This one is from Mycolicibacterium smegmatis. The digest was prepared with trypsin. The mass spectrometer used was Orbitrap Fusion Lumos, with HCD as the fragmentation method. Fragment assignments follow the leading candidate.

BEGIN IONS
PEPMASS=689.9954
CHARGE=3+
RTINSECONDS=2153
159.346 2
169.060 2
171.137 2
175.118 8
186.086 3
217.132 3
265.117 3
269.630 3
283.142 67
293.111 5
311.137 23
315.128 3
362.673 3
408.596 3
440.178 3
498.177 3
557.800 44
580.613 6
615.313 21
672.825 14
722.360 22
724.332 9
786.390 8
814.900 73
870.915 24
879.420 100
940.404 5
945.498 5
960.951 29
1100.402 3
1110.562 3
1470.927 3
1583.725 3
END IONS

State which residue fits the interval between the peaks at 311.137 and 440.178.
The separation is 129.041, consistent with glutamate (E) at residue mass 129.043.

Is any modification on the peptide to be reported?
None to report.

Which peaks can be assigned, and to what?
879.420: y15^2; 814.900: y14^2; 283.142: a2; 557.800: y9^2; 960.951: y16^2; 870.915: y15-NH3^2; 311.137: b2; 722.360: y12^2; 615.313: y10^2; 672.825: y11^2; 724.332: b6; 786.390: y13^2; 175.118: y1; 293.111: internal YE; 440.178: b3; 265.117: internal YE-CO; 186.086: internal GQ; 315.128: internal EGQ

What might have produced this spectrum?
1) FYEGQVDDARHTMMLVR, probability 99%

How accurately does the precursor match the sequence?
The m/z should be 689.9961 in theory, so the error is -1.1 ppm.